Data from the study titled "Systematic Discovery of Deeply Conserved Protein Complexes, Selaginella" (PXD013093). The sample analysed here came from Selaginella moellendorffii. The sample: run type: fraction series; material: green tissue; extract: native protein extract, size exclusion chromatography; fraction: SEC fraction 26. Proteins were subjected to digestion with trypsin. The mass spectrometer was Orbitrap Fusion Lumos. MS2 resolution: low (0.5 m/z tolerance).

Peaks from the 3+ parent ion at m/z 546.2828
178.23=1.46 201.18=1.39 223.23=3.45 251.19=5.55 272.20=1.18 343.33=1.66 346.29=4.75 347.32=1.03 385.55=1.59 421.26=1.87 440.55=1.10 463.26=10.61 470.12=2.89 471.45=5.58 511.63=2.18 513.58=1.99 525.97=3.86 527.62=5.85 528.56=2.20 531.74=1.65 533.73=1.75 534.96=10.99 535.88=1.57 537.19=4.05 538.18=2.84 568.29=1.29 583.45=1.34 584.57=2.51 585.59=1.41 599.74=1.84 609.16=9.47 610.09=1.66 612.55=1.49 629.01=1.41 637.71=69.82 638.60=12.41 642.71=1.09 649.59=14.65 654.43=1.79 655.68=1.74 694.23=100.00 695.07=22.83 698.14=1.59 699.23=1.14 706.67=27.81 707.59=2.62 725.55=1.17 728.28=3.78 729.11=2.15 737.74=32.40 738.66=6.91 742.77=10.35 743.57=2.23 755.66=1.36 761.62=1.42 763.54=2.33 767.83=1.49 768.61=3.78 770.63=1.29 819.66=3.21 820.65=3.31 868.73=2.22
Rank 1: YSIGYDNVLHSIQK 0.99
Theoretical neutral mass: 1635.8257 Da; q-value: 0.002; Protein's organism: Selaginella moellendorffii; Observed mass: 1635.827 Da; Order not shown by the fragments: N7-K14
Explained peaks: 470.12 y8++; 527.62 y9++; 609.16 y10++; 637.71 y11++; 694.23 y12++; 463.26 y12+++; 737.74 y13++; 251.19 b2; 223.23 a2